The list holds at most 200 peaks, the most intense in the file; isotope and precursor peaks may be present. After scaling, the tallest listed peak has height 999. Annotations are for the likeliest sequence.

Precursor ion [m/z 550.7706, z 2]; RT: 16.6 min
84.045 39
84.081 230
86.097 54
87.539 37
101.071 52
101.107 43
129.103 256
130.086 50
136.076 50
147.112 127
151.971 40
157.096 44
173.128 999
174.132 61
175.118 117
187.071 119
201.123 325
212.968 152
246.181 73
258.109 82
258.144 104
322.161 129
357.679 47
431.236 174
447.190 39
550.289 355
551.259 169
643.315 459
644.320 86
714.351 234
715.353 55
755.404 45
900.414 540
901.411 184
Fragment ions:
m/z 84.045: immonium E-H2O
m/z 101.071: immonium Q
m/z 129.103: internal-VG-CO
m/z 157.096: internal-VG
m/z 173.128: a2
m/z 174.132: a2 isotope
m/z 175.118: y1
m/z 187.071: internal-GE
m/z 201.123: b2
m/z 258.109: internal-GEA
m/z 258.144: b3
m/z 322.161: y6++
m/z 357.679: y7++
m/z 431.236: y4
m/z 643.315: y6
m/z 644.320: y6 isotope
m/z 714.351: y7
m/z 715.353: y7 isotope
m/z 900.414: y9
m/z 901.411: y9 isotope
Putative peptide: TVGEAPDGQAR
Assignment confidence: very strong
Modifications: none | Formula: C44H73N15O18 | Calculated mass: 1099.5258 Da | Precursor mass error: +0.8 ppm | Intensity explained: 74% | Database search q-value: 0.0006 | From protein: Peroxisomal ATPase PEX6 (PEX6, A0AAA9S9G0) | Protein positions: 388-398 | Neutral mass: 1099.527 Da | Residues the ladder does not order: T1-V2, P6-D7, G8-A10

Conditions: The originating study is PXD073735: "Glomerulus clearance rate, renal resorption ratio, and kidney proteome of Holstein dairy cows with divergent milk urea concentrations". Sample origin: Bos taurus. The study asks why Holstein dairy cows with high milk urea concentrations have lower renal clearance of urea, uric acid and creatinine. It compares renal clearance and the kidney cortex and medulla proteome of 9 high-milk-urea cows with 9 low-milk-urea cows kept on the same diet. Conditions of this sample: strain: German Holstein; material: kidney cortex and medulla; medium: total mixed ration, 15% crude protein. The digesting enzyme was trypsin. Which instrument? Q Exactive HF.